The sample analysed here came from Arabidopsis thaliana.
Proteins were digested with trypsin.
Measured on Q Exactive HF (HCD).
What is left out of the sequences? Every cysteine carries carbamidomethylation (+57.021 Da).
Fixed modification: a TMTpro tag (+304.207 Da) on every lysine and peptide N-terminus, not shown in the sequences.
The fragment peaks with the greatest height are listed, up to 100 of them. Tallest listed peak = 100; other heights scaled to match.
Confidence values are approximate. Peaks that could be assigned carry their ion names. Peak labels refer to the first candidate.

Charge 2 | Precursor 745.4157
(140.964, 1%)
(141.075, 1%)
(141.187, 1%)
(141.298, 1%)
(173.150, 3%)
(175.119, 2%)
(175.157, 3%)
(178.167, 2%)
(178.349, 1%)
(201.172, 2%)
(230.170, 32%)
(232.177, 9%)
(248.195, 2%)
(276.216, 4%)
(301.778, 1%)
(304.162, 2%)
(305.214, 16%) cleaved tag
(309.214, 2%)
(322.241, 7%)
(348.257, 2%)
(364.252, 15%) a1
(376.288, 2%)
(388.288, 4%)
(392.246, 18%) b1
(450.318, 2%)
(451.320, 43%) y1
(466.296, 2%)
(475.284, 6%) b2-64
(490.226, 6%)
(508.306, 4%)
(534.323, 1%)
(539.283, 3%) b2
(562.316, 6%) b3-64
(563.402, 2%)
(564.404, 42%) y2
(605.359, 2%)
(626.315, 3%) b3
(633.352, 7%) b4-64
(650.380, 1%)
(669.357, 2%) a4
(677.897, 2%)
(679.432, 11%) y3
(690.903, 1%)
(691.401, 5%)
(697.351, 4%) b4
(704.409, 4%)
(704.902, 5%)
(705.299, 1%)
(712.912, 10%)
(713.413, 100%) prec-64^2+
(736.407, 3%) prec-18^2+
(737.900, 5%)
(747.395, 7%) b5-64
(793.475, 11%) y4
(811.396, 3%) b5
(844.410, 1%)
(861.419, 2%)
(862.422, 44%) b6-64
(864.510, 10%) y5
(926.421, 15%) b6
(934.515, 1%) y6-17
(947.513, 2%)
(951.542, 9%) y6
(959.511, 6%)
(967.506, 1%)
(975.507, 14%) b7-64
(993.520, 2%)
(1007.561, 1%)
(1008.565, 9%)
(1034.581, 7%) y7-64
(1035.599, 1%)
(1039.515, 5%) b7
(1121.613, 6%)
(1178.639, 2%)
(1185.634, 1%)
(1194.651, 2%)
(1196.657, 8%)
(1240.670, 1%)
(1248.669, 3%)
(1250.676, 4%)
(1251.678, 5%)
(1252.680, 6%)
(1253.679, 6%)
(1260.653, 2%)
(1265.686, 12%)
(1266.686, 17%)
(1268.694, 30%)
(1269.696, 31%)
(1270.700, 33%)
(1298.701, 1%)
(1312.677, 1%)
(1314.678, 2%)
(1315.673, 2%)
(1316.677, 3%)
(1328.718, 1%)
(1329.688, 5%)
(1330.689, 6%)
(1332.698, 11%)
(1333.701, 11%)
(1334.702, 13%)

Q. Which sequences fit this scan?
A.
- SM(ox)SANDIK (confidence 99%)